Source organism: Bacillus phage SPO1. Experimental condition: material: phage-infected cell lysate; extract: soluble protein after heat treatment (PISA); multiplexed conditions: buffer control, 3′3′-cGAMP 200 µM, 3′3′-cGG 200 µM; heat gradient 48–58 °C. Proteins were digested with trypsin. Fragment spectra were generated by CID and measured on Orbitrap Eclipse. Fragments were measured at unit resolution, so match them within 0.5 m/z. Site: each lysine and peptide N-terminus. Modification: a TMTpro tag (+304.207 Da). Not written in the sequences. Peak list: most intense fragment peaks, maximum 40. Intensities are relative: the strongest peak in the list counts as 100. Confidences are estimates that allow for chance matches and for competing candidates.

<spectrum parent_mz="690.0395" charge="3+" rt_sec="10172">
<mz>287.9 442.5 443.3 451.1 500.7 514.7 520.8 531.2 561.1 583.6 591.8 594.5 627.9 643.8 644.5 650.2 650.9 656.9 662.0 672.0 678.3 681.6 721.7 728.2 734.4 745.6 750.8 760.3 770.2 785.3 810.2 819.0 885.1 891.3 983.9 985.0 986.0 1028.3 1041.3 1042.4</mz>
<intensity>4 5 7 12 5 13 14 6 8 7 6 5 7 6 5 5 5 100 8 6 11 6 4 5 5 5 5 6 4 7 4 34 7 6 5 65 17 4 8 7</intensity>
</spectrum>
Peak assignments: 514.7 = b7(2+); 520.8 = y10(2+); 531.2 = y5; 644.5 = y6; 785.3 = b4
Peptide candidates: {"YLM[+15.9949]GVGSPDALIDGAIR": "90%"}
Mods: oxidation on M3; Molecular formula: C85[13C]7H151N21[15N]2O28S; Mass error: -1.4 ppm; Cleavages seen: 4 of 16; Order not shown by the fragments: Y1-G4, V5-S7, P8-L11, D13-R17